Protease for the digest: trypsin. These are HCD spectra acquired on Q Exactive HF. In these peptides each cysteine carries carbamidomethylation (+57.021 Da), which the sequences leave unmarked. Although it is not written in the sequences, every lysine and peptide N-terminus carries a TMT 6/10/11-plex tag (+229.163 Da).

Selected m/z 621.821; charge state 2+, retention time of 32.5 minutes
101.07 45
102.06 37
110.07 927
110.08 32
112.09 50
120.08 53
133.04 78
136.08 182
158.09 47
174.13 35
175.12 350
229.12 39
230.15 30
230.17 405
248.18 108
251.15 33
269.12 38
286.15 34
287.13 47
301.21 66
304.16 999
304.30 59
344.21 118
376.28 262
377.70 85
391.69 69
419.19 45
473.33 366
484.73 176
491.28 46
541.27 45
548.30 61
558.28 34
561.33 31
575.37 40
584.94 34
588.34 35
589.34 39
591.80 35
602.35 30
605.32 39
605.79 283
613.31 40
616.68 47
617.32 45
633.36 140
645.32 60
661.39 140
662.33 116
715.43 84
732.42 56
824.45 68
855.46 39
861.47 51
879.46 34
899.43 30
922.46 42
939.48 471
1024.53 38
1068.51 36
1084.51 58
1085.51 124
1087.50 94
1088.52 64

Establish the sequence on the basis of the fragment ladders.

The precursor is at m/z 621.821, its charge is 2+, and its neutral mass is 1241.627 Da.

y series | from C-terminus | start H2O + H+ (19.018):
y1 175.12: +156.10 = R
y2 304.16: +129.04 = E
y3 419.19: +115.03 = possibly D
y? 899.43: +480.24 = a gap (residues unknown)
Remaining mass between the last y ion and MH+: 343.20 = N with the terminal +229.16

With a proton (1.007) as the starting point, the b ladder from the N-terminus reads:
b1 344.21: +343.20 = N with the terminal +229.16
b2 491.28: +147.07 = F
b3 548.30: +57.02 = G
b4 661.39: +113.09 = L/I
b5 824.45: +163.06 = Y
b6 939.48: +115.03 = possibly D
b7 1068.51: +129.03 = E
Going from the last b ion to the whole peptide (MH+ minus water): 156.11 = R

That gives NFGLY<gap 115.03>ER; these steps do not settle the rest. Any L could be I.

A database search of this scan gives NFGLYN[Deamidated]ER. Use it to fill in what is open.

Gap 115.03 -> N[Deamidated] (115.027)
The whole peptide comes to 1241.624 Da, against 1241.627 measured.

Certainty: 0.99
Interpreted peaks: 304.16: y2, 939.48: b6, 230.17: whole tag, 175.12: y1, 136.08: immonium Y, 661.39: b4, 344.21: b1, 824.45: b5, 548.30: b3, 120.08: immonium F, 112.09: immonium R-NH3, 287.13: y2-NH3, 158.09: y1-NH3, 491.28: b2, 419.19: y3, 922.46: b6-NH3, 613.31: prec-NH3++, 102.06: immonium E, 1068.51: b7, 286.15: y2-H2O, 899.43: y7